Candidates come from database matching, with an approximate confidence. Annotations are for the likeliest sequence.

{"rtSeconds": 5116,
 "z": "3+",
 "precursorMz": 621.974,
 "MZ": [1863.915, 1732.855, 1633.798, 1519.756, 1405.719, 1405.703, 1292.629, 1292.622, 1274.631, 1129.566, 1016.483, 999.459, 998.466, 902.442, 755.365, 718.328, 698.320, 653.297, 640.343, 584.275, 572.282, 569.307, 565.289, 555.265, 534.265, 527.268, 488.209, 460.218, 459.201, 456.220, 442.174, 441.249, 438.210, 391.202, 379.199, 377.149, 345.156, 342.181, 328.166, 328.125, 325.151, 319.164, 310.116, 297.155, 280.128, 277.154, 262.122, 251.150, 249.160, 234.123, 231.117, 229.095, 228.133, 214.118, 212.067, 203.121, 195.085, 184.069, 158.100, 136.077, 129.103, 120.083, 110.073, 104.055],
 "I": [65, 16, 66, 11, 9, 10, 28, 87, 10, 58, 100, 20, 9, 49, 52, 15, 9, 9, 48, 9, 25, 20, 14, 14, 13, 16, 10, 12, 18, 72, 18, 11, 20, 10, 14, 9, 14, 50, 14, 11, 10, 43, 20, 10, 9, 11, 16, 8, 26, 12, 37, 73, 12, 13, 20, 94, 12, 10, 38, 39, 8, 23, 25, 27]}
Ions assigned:
1016.483 y9
203.121 a2
229.095 NN internal
456.220 y4
1633.798 y14
1863.915 parent
1129.566 y10
755.365 y7
342.181 NNI internal
902.442 y8
640.343 y6
319.164 y3
136.077 imm(Y)
231.117 b2
1292.629 y11
104.055 imm(M)
249.160 IY-CO internal
110.073 imm(H)
572.282 b5
120.083 imm(F)
310.116 HGD internal
438.210 y4-H2O
999.459 y9-NH3
569.307 y5
442.174 b4-NH3
459.201 b4
1732.855 y15
718.328 b6-NH3
555.265 b5-NH3
345.156 b3
565.289 y10++
214.118 VN internal
228.133 NI internal
1519.756 y13
277.154 IY internal
441.249 VNNI internal
1274.631 y11-H2O
1405.719 y12
377.149 NFD internal
998.466 y9-H2O
129.103 y1-H2O
251.150 LH internal
Possible sequences:
#1 MVNNIYLNFDALHGDK (prob. 0.99)
Intensity explained: 78% | Cleavages seen: 13 of 15 | Order not fixed by the main ion series: G14-K16

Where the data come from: Conditions of this sample: organism: Hordeum vulgare; strain: Golden Promise; material: embryo; extract: phosphopeptide enrichment (HAMMOC, titania). The peptides result from digestion with trypsin. Data were collected on TripleTOF 5600.